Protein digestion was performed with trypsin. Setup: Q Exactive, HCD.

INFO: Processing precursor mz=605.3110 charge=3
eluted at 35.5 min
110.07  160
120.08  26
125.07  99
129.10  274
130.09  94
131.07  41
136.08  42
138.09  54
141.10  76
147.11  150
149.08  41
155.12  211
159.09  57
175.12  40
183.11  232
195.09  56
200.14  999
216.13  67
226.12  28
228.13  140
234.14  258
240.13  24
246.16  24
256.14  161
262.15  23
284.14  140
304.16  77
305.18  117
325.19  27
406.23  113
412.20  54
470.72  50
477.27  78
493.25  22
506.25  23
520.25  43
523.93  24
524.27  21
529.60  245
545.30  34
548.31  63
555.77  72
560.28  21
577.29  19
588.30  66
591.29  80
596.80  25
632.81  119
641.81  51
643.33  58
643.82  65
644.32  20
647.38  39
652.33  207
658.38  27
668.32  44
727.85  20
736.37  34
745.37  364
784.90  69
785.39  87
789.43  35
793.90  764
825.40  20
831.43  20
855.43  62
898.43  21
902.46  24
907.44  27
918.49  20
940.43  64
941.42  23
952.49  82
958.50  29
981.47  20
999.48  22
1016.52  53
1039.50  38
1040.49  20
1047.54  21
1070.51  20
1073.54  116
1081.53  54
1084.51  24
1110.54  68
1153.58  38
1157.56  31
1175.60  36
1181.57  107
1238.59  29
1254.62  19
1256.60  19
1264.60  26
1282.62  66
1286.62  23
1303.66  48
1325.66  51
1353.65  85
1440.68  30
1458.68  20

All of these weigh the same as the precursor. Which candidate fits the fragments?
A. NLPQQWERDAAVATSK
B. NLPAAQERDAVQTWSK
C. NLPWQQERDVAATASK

Choice C, NLPWQQERDVAATASK. The b and y ions that match come to 12 for A, 6 for B and 18 for C.

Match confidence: 0.99
Fragment ions:
ion	m/z
y1-H2O	129.10
y1-NH3	130.09
y1	147.11
imm W	159.09
a2	200.14
y2-H2O	216.13
b2	228.13
y2	234.14
int PW-CO	256.14
int PW	284.14
y3	305.18
b3	325.19
y4	406.23
int PWQ	412.20
y5	477.27
y10++	524.27
y14+++	529.60
y6	548.31
y11++	588.30
y12-H2O++	643.33
y12-NH3++	643.82
y7	647.38
y12++	652.33
y13-H2O++	736.37
y13++	745.37
y14-H2O++	784.90
y14-NH3++	785.39
y14++	793.90
b15-H2O++	825.40
y9	918.49
y10	1047.54
y11	1175.60
y12-NH3	1286.62
y12	1303.66